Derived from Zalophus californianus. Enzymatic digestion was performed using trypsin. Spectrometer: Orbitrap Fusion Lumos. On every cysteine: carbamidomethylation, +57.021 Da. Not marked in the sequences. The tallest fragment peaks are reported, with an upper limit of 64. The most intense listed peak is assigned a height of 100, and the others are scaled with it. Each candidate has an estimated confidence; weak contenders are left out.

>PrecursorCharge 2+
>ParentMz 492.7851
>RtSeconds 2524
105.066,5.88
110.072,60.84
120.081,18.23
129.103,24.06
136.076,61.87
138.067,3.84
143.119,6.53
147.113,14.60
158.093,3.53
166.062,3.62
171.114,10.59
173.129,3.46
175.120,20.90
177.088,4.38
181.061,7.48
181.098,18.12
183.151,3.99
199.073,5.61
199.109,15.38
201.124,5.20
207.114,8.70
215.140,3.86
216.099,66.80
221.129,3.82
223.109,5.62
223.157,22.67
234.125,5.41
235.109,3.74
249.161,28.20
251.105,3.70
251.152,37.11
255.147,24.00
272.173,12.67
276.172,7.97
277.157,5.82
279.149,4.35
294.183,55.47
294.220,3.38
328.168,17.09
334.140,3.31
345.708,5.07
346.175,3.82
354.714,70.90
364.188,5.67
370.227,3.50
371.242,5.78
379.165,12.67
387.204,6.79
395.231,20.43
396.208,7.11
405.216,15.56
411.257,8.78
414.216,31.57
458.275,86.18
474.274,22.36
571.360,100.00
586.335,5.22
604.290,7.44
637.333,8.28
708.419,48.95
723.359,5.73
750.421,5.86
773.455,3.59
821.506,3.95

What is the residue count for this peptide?
A total of 8 residues.

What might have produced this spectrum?
YLHLSVPR
ID confidence: 0.99
Also possible: none in contention

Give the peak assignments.
y5: 571.360
y4: 458.275
y6^2: 354.714
imm Y: 136.076
imm H: 110.072
y6: 708.419
internal LH: 251.152
b3: 414.216
a2: 249.161
y2-17: 255.147
internal LH-28: 223.157
y1: 175.120
y2: 272.173
y7^2: 411.257
b3-18: 396.208
b2: 277.157
y3: 371.242
internal LS: 201.124
y6-18^2: 345.708
y7: 821.506
y4-17^2: 221.129
y1-17: 158.093
internal LS-28: 173.129